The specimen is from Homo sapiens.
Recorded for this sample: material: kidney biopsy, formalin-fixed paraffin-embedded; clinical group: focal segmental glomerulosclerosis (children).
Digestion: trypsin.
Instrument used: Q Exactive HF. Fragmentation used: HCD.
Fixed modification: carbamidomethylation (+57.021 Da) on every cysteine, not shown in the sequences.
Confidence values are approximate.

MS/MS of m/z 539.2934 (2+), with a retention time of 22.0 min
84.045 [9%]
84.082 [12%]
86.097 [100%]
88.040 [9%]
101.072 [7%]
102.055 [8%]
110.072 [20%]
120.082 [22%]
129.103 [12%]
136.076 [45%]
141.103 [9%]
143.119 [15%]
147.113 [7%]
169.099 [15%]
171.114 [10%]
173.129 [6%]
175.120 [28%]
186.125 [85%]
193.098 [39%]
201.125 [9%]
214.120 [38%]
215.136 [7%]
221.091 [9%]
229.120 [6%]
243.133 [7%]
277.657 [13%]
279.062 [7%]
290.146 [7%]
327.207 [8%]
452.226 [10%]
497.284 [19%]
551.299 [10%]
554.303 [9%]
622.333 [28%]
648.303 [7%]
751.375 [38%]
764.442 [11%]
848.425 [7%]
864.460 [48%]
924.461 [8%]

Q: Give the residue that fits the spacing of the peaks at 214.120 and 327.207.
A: Gap 113.087: leucine or isoleucine (L/I), residue mass 113.084.

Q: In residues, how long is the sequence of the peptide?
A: It has 9 residues.

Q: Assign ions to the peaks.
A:
immonium E-H2O: 84.045
immonium L/I: 86.097
immonium E: 102.055
immonium Y: 136.076
int. AV-CO: 143.119
int. AV: 171.114
y1: 175.120
a2: 186.125
b2: 214.120
int. IE: 243.133
b3: 327.207
y3: 452.226
y4: 551.299
y5: 622.333
y6: 751.375
y7: 864.460

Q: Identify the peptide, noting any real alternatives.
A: NVIEAVYNR
Confidence: 99%

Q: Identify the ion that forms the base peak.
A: That's immonium L/I at m/z 86.097, in other words the immonium ion of leucine or isoleucine.